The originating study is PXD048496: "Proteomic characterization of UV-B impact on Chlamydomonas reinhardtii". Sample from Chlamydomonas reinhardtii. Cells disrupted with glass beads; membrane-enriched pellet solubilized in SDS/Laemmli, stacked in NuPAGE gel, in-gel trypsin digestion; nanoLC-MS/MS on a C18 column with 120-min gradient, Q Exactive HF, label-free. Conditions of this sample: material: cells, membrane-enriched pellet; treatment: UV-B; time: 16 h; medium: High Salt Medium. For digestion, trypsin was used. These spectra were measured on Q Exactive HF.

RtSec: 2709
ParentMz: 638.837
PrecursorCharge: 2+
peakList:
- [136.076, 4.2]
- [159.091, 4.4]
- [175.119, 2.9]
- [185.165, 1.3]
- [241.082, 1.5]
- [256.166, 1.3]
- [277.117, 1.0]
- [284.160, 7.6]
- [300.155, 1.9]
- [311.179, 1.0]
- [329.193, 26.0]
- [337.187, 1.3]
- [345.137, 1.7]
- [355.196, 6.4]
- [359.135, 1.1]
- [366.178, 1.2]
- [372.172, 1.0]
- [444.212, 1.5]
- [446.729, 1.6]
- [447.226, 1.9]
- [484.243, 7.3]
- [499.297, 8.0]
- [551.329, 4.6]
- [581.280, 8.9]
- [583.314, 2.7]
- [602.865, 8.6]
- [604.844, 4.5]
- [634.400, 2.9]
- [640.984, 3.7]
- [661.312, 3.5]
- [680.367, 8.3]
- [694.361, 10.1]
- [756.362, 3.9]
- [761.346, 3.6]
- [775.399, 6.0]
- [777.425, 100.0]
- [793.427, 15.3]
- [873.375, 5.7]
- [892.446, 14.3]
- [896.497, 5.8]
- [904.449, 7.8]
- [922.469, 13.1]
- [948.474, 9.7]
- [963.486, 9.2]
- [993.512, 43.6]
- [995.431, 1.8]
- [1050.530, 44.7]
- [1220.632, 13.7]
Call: (fo)-GVVAEVIHDPGR
Confidence: 0.75
Observed mass: 1275.659 Da
Peak labels: {"y1": 175.119, "y3": 329.193, "y4": 444.212, "y5": 581.280, "y6": 694.361, "y7": 793.427, "y8": 922.469, "y9": 993.512, "b3": 284.160, "b4": 355.196, "b5": 484.243, "b6": 583.314, "b9": 948.474, "y8-18": 904.449, "b4-18": 337.187, "a3": 256.166, "int(VAE)": 300.155, "int(IHD)": 366.178}